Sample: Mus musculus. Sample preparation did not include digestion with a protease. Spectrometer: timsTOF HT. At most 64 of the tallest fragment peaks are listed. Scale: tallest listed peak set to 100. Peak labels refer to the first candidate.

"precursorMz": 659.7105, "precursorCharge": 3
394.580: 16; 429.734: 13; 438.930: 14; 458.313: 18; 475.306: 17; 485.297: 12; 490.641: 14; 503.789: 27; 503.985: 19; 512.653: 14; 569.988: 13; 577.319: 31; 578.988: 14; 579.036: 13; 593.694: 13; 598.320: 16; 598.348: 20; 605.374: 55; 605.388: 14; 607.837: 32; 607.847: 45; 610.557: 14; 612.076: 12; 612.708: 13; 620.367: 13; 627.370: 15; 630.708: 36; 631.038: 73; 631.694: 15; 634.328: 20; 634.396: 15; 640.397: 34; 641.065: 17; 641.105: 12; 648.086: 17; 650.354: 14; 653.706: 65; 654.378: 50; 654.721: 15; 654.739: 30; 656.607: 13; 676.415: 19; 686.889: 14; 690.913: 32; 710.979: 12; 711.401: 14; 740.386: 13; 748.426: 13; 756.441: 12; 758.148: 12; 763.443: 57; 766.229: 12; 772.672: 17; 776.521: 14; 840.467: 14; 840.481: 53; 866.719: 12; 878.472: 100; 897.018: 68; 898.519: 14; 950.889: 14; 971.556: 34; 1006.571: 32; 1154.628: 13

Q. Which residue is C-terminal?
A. R = arginine.

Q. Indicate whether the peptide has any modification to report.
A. No, there is none to report.

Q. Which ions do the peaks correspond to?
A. y4 at 458.313 | y5 +F at 605.374 | y6 +A at 676.415 | y7 +S at 763.443 | y8 +D at 878.472 | y9 +K at 1006.571 | y9++ at 503.789 | y10++ +F at 577.319 | y15++ at 840.481 | y16++ +L at 897.018 | y16+++ at 598.348 | b6 at 598.320 | b7 +L at 711.401 | b9 +LF at 971.556 | b11++ +KD at 607.847 | b13++ +SA at 686.889 | p-H2O+++ at 653.706

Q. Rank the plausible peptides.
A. SPLGKDLLFKDSAFGLLR
Probability correct: 99%
Alternative assignments: none in contention